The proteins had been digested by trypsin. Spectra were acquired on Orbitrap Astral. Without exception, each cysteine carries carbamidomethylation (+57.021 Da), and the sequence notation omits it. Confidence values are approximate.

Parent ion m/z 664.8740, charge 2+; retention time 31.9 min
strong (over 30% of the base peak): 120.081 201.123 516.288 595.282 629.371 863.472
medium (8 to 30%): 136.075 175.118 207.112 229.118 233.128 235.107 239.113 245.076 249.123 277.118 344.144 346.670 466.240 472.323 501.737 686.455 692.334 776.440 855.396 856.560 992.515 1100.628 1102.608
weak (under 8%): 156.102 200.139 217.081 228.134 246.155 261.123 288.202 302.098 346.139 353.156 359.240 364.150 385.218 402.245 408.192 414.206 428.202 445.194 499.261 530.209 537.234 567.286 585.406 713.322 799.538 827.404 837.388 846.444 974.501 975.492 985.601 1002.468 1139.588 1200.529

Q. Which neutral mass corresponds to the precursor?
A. The m/z less the proton mass (1.00728), all multiplied by 2, is 1327.733 Da.

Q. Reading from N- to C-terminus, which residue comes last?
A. R (arginine).

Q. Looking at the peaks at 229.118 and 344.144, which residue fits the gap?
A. The step is 115.026; aspartate (D) has residue mass 115.027 and matches it.

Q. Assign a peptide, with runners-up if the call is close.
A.
1. DIDEGLTLILAR	very strong

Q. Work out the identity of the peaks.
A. 201.123 = a2, 856.560 = y8, 686.455 = y6, 1100.628 = y10, 229.118 = b2, 175.118 = y1, 472.323 = y4, 344.144 = b3, 585.406 = y5, 302.098 = DEG internal, 799.538 = y7, 985.601 = y9, 359.240 = y3, 246.155 = y2, 530.209 = b5
Likely co-fragmented peptide: THNLEPYFESFINNLR, 3+, precursor 665.33. Ions: 239.113 = b2, 288.202 = y2, 353.156 = b3, 402.245 = y3, 466.240 = b4, 516.288 = y4, 595.282 = b5, 629.371 = y5, 692.334 = b6, 776.440 = y6, 855.396 = b7, 863.472 = y7, 992.515 = y8, 1002.468 = b8, 1139.588 = y9